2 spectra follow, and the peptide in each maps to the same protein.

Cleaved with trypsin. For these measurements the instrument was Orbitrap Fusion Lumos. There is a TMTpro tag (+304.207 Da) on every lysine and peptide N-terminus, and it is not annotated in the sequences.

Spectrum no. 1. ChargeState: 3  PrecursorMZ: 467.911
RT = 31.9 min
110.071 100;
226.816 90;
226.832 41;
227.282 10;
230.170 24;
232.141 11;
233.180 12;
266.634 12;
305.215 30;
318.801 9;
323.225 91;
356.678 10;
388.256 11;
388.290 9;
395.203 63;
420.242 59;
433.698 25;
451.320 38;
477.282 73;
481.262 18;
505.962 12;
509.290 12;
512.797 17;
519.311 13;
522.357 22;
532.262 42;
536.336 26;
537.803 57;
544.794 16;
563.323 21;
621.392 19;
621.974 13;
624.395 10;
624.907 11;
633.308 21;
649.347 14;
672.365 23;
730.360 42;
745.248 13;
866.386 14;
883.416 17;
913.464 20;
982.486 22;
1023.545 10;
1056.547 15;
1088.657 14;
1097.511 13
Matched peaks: 110.07 is immonium H; 395.20 is y3; 420.24 is b1; 532.26 is y4; 730.36 is y6; 305.22 is intact tag; 433.70 is y7-NH3^2; 672.37 is b3; 982.49 is y8; 633.31 is y5; 883.42 is y7; 866.39 is y7-NH3; 519.31 is b2; 266.63 is y4^2; 232.14 is y2; 356.68 is y6-H2O^2
Candidate peptides:
  DVH(ox)PTHYGR - probable

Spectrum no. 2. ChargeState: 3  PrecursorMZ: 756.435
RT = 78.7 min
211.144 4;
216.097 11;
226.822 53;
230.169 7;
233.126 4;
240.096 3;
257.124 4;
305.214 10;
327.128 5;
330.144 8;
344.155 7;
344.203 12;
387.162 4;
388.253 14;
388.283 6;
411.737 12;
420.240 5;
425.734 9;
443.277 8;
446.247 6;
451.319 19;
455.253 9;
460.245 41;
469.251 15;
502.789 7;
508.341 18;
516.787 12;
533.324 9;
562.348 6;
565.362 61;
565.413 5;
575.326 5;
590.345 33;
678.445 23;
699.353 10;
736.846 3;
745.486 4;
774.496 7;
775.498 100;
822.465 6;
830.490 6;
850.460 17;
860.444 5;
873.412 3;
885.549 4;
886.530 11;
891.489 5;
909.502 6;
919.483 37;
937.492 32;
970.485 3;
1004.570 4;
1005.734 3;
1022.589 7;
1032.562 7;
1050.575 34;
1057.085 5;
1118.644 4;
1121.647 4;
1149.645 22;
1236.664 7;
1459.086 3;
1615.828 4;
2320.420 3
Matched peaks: 775.50 is y5; 565.36 is y3; 919.48 is b6-H2O; 1050.58 is b7; 590.35 is b3; 937.49 is b6; 678.45 is y4; 1149.65 is b8; 451.32 is y1; 508.34 is y2; 850.46 is b5; 388.25 is y5^2; 886.53 is y6-NH3; 216.10 is int(SQ); 305.21 is intact tag; 533.32 is b2; 1032.56 is b7-H2O; 344.16 is int(SQQ); 822.47 is a5; 562.35 is a3; 909.50 is a6; 420.24 is b1; 257.12 is int(QQ); 211.14 is int(PL); 1118.64 is y8; 1121.65 is a8
Candidate peptides:
  S(fo)IGPYSLVSQQPLGGK - probable

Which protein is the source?
DNA-directed RNA polymerase subunit beta (rpoB, Q6MJ09).

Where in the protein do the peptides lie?
DVHPTHYGR (572-580), SIGPYSLVSQQPLGGK (1284-1299).

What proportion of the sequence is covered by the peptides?
25 of its 1412 residues (2%).